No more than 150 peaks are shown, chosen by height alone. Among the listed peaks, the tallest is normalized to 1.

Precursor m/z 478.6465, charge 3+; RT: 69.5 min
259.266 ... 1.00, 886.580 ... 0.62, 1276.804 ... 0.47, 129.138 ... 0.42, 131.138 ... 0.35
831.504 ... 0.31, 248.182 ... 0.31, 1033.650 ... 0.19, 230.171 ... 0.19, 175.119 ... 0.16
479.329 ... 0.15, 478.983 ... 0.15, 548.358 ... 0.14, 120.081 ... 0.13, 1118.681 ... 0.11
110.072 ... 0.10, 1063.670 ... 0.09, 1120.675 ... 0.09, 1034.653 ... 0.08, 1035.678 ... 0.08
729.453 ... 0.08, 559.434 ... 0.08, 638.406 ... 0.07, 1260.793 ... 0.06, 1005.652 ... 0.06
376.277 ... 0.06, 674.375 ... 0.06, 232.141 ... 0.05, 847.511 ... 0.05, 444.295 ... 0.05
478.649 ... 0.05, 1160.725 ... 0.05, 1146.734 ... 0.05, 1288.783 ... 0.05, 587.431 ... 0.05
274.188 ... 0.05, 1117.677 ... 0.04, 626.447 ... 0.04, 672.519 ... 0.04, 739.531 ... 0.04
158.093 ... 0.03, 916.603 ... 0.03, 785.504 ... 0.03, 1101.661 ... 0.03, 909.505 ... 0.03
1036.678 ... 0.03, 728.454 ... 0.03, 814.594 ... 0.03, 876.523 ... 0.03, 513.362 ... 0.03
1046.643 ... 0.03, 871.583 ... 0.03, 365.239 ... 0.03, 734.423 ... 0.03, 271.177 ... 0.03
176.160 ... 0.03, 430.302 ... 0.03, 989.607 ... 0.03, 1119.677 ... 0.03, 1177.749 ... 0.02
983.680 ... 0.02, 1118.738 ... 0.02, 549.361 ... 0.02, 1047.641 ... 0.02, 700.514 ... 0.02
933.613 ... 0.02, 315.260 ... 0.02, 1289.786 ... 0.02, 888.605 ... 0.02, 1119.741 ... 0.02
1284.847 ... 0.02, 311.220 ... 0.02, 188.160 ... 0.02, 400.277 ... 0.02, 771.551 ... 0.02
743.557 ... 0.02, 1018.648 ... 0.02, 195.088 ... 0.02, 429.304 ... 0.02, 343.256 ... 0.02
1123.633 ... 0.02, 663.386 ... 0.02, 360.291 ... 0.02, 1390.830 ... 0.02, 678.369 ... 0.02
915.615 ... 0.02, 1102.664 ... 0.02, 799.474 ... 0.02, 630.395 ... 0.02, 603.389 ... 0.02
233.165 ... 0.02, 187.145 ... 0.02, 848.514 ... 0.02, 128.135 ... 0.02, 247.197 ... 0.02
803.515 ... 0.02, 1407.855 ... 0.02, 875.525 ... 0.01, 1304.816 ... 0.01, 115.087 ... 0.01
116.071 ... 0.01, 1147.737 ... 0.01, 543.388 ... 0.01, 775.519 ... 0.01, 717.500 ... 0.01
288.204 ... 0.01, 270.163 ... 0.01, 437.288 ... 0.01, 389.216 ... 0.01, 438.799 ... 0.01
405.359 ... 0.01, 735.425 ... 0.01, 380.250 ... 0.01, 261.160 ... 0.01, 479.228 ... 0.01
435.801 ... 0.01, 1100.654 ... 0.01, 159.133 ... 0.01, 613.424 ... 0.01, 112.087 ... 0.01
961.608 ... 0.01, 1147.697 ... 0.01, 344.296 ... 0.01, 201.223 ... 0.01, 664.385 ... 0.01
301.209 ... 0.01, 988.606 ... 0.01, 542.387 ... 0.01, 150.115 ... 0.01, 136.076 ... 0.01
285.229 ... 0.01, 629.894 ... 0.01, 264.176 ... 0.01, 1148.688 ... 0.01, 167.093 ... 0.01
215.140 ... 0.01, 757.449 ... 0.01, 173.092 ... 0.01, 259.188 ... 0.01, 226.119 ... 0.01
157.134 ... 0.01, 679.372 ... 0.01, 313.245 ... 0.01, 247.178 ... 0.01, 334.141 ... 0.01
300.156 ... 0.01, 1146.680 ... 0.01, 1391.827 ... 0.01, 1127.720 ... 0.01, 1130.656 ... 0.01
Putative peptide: (tmt)-K(tmt)LADFILR
Certainty: near certain
Mods: a TMT 6/10/11-plex tag on the N-terminus and a TMT 6/10/11-plex tag on K1
Error: +0.4 ppm
Explained intensity: 37%
Bond coverage: 7 of 7
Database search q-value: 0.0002
Measured neutral mass: 1432.918 Da
Order not shown by the fragments: none
Ion assignments: y1 = 175.119; y2 = 288.204; y4 = 548.358; y5 = 663.386; y6 = 734.423; y7 = 847.511; b1 = 587.431; b2 = 700.514; b3 = 771.551; b4 = 886.580; b5 = 1033.650; b6 = 1146.734; y1-NH3 = 158.093; y2-NH3 = 271.177; a1 = 559.434; a2 = 672.519; a3 = 743.557; a5 = 1005.652; a6 = 1118.738; parent^3 = 478.649; internal-LAD = 300.156; internal-ADF = 334.141; Imm-R-NH3 = 112.087; Imm-F = 120.081; intact tag = 230.171; reporter ion = 128.135; reporter ion = 129.138; reporter ion = 131.138; y4 M+1 = 549.361; y5 M+1 = 664.385; y6 M+1 = 735.425; y7 M+1 = 848.514; b5 M+1 = 1034.653; a6 M+1 = 1119.741; b6 M+1 = 1147.737

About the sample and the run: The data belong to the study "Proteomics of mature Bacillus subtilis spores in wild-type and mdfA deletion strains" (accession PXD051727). Organism of origin: Bacillus subtilis PY79. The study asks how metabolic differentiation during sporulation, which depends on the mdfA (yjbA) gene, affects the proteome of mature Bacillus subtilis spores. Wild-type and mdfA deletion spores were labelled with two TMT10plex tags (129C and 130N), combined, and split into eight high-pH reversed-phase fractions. Sample conditions: strain: PY79; material: mature spores; extract: high pH reversed-phase peptide fraction; fraction: 8. Proteins were digested with trypsin. Recorded on Orbitrap Fusion.